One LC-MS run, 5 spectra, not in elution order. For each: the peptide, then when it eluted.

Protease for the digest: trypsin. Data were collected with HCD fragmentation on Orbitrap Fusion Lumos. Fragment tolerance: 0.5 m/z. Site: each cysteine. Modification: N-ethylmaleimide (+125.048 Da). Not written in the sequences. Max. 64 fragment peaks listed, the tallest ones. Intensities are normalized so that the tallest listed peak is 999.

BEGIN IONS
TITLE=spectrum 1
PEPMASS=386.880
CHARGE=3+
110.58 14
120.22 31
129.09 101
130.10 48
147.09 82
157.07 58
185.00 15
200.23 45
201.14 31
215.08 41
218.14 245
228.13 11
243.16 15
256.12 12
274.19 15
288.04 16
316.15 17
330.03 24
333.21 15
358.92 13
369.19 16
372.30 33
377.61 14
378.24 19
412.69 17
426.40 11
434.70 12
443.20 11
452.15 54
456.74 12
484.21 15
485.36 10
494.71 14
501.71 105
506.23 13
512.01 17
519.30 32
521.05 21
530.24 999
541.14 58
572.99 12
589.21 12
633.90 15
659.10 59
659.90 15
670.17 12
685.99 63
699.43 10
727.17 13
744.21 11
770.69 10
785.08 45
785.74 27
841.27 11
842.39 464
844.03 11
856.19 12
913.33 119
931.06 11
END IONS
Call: VGVIRDWDAK
Confidence: very high
Not ruled out: none close
Labelled peaks:
129.09 → a2 or y1-H2O
147.09 → y1
157.07 → b2
200.23 → y2-H2O
218.14 → y2
452.15 → y7 2+
501.71 → y8 2+
519.30 → y4
530.24 → y9 2+
Recorded at 22.0 min

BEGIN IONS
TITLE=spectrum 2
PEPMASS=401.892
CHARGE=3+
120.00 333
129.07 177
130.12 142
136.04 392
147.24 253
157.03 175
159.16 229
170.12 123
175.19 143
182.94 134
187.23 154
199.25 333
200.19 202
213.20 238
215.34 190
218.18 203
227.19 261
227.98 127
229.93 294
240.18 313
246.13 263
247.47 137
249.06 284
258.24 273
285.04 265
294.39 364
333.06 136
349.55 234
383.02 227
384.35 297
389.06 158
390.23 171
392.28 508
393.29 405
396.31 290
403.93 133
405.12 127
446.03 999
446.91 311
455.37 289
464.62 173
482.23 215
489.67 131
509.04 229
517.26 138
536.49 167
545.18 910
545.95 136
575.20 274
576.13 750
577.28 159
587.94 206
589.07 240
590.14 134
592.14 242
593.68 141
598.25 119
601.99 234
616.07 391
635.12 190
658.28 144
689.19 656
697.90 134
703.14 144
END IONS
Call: RHFQELVFK
Confidence: very high
Not ruled out: none close
Labelled peaks:
120.00 → F immonium
147.24 → y1
294.39 → y2 or b2
396.31 → precursor-H2O 3+
Recorded at 17.4 min

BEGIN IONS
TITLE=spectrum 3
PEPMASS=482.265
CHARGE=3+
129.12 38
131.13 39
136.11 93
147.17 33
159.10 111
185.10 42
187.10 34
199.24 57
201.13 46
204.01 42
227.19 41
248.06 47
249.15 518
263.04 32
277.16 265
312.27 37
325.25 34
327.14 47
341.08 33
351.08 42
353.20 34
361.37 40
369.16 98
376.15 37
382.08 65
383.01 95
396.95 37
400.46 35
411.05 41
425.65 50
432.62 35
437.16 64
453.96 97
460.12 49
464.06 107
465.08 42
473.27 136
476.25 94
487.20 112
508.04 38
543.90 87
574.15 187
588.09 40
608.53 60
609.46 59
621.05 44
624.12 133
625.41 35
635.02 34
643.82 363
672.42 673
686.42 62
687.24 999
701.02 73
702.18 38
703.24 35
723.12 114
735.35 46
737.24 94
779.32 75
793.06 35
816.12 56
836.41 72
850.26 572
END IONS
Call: TGAELHIVGYSLGK
Confidence: very high
Not ruled out: none close
Labelled peaks:
136.11 → Y immonium
159.10 → b2 or y3 2+
204.01 → y2
341.08 → b4-H2O
453.96 → b5-H2O
476.25 → precursor-H2O 3+
487.20 → y9 2+
543.90 → y10 2+
624.12 → y6
643.82 → y12 2+
672.42 → y13 2+
723.12 → y7
836.41 → y8
Recorded at 51.6 min

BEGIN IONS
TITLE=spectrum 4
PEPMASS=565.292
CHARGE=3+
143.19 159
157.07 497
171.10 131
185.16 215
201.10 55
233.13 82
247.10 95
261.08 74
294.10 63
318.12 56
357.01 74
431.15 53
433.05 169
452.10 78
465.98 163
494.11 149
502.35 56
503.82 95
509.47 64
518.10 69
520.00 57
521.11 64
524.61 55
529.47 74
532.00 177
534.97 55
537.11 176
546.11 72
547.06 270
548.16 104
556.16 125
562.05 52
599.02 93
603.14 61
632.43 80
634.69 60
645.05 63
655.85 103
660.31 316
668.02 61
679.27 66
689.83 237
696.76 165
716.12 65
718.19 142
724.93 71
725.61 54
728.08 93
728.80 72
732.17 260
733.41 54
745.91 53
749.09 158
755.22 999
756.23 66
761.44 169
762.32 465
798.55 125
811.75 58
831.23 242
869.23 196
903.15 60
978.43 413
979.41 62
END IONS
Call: AVMDADVFLSLTHFK
Confidence: very high
Not ruled out: none close
Labelled peaks:
171.10 → b2
294.10 → y2
431.15 → y3
532.00 → y4
537.11 → y9-H2O 2+
546.11 → y9 2+
603.14 → b6
632.43 → b12 2+
696.76 → y12 2+
732.17 → y6
762.32 → y13 2+
811.75 → y14 2+
831.23 → b8-H2O
Recorded at 109.7 min

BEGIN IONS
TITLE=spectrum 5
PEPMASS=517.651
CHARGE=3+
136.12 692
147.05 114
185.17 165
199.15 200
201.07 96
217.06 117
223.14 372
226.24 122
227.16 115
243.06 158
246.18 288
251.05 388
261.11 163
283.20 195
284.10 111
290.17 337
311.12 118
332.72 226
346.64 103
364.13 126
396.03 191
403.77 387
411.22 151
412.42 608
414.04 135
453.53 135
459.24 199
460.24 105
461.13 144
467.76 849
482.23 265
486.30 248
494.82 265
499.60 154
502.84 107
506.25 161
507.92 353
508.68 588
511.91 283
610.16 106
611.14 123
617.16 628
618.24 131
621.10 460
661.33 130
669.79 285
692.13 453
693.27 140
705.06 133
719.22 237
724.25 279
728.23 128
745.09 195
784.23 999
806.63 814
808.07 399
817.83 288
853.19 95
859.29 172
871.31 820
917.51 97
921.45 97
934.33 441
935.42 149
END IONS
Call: IVRLPLNQVGSLNK
Confidence: very high
Not ruled out: none close
Labelled peaks:
147.05 → y1
185.17 → b3 2+ or a2
243.06 → y2-H2O
261.11 → y2
290.17 → b5 2+
346.64 → b6 2+
403.77 → b7 2+
461.13 → y4
467.76 → b8 2+
482.23 → b4
617.16 → y6
618.24 → y6 13C
669.79 → y12 2+
692.13 → b6
693.27 → b6 13C
719.22 → y13 2+
745.09 → y7
859.29 → y8
934.33 → b8
935.42 → b8 13C
Recorded at 55.3 min